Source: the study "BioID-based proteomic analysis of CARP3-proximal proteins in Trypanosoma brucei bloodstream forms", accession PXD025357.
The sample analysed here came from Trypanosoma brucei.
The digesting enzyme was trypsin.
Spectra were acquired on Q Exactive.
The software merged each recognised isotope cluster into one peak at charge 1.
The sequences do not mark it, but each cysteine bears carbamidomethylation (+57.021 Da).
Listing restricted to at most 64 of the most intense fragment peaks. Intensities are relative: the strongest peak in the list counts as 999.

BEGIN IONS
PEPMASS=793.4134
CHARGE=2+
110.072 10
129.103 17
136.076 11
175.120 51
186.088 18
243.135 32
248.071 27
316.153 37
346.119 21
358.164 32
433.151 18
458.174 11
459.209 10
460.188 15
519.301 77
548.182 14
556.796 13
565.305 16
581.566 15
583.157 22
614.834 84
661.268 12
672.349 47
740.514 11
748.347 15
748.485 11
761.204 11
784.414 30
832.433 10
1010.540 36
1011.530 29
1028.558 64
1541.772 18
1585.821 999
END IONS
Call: IEDVTPVPTDSTRR
Confidence: secure, 99%
Runners-up: none
Modified residues: none
Formula: C66H112N20O25
Theoretical neutral mass: 1584.8107 Da
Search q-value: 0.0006
Species: Trypanosoma brucei
Order not shown by the fragments: I1-E2, P6-V7, P8-D10, S11-R13
Annotated peaks: 175.12 is y1, 243.14 is b2, 316.15 is int(DVT), 358.16 is b3, 519.30 is y4, 556.80 is y10-NH3^2, 565.31 is y10^2, 614.83 is y11^2, 672.35 is y12^2, 784.41 is prec-H2O^2, 832.43 is y7, 1010.54 is y9-H2O, 1011.53 is y9-NH3, 1028.56 is y9, 1585.82 is prec